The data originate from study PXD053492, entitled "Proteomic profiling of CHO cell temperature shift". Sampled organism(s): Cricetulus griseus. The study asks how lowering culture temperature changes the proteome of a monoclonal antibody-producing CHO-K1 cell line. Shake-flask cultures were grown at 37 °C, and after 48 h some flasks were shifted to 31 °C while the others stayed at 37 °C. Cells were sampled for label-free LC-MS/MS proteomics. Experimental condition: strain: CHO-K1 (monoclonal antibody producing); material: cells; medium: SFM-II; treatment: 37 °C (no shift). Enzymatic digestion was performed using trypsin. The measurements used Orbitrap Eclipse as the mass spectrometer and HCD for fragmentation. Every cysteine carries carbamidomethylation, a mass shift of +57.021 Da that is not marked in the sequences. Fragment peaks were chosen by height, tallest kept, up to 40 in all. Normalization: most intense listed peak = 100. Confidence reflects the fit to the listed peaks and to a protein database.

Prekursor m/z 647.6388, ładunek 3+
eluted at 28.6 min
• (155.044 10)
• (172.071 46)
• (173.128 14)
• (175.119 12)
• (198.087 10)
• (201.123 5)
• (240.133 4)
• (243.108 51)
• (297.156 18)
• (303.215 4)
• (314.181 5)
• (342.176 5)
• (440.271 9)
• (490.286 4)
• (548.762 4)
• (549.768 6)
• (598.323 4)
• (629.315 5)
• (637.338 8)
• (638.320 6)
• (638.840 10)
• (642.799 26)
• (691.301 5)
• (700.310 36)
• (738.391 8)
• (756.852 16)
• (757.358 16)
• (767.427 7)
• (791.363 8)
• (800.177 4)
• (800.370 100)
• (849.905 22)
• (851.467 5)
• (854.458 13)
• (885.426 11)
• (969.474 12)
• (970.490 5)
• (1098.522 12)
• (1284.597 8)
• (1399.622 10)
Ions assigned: b2-NH3 (155.044), b2 (172.071), internal-SI-CO (173.128), y1 (175.119), internal-SI (201.123), b3 (243.108), y2 (303.215), a4 (314.181), b4 (342.176), y3 (440.271), y10^2 (549.768), y12^2 (642.799), y13-H2O^2 (691.301), y13^2 (700.310), y14^2 (756.852), y14^2 iso1 (757.358), y7 (767.427), y15-H2O^2 (791.363), y15^2 (800.370), y16^2 (849.905), y8 (854.458), y17^2 (885.426), y9 (969.474), y10 (1098.522), y12 (1284.597), y13 (1399.622)
Likeliest peptide: GNAVSIDGEEDSGGNVHKR
Chance of being right: 99%
Close rivals: none
PTMs: none
Theoretical neutral mass: 1939.8984 Da
Intensity explained: 83%
Bonds covered: 13 of 18
Measured neutral mass: 1939.895 Da